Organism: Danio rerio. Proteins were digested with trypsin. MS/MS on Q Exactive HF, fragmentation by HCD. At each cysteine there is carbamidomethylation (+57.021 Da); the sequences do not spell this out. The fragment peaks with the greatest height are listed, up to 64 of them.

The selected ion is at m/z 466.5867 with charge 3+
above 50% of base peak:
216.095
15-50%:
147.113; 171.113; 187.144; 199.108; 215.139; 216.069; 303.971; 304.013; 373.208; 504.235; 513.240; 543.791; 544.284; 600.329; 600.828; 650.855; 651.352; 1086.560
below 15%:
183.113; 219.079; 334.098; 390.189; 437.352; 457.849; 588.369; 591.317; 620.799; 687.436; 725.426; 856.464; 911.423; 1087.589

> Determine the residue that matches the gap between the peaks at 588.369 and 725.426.
The gap is 137.057, which matches histidine (H), residue mass 137.059.

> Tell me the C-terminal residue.
That is lysine (K).

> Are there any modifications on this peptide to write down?
Negative.

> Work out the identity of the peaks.
147.113 = y1 +K, 187.144 = y3²⁺ +LL, 588.369 = y5 +NT, 725.426 = y6 +H, 856.464 = y7 +M, 1086.560 = y9 +TE, 543.791 = y9²⁺, 600.329 = y10²⁺ +L, 650.855 = y11²⁺ +T, 199.108 = b2 +PT, 513.240 = b9²⁺, 591.317 = y10-H2O²⁺, 504.235 = b9-H2O²⁺, 171.113 = a2, 215.139 = int TL, 600.828 = y10²⁺ 13C, 651.352 = y11²⁺ 13C

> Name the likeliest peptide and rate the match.
PTLTEMHNTLLK
Reliability: very high, 99%
Runners-up: none

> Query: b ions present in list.
b2 and b9.

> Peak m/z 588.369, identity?
For m/z 588.369, the assignment is y5: the last 5 residues (NTLLK), charge 1+.

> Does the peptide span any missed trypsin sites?
No missed sites.